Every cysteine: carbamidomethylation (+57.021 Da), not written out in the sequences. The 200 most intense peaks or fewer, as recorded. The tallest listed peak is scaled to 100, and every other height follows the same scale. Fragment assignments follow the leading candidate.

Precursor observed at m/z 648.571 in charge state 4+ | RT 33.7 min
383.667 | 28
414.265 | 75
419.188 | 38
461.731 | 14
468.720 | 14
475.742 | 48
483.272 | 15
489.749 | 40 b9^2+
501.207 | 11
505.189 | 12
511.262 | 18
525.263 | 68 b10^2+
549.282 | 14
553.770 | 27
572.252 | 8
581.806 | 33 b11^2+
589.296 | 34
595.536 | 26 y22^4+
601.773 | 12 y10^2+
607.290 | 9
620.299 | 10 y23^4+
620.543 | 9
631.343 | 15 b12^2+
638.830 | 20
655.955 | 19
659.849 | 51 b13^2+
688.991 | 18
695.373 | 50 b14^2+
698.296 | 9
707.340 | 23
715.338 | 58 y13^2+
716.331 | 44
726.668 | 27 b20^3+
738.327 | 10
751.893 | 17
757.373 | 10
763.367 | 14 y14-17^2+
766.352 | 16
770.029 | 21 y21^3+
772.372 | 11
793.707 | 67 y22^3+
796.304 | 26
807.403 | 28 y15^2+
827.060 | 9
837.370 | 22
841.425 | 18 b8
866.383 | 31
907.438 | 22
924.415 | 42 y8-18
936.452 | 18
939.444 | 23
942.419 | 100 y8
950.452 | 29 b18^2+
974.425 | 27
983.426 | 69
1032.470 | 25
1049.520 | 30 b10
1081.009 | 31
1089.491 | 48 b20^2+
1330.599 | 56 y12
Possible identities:
1) LVAYHEAGHALVGALM[+15.9949]PEYDPVAK + an aluminium ion in place of three protons (+23.958 Da) (site open) | 90%
Precursor neutral mass: 2590.255 Da

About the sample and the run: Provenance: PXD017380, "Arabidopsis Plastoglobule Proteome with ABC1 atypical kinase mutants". The sample comes from Arabidopsis thaliana. Sample conditions: strain: Col-0; time: 2.5 weeks growth; medium: soil, 16 hour photoperiod. For digestion, trypsin was used. Which instrument? Q Exactive.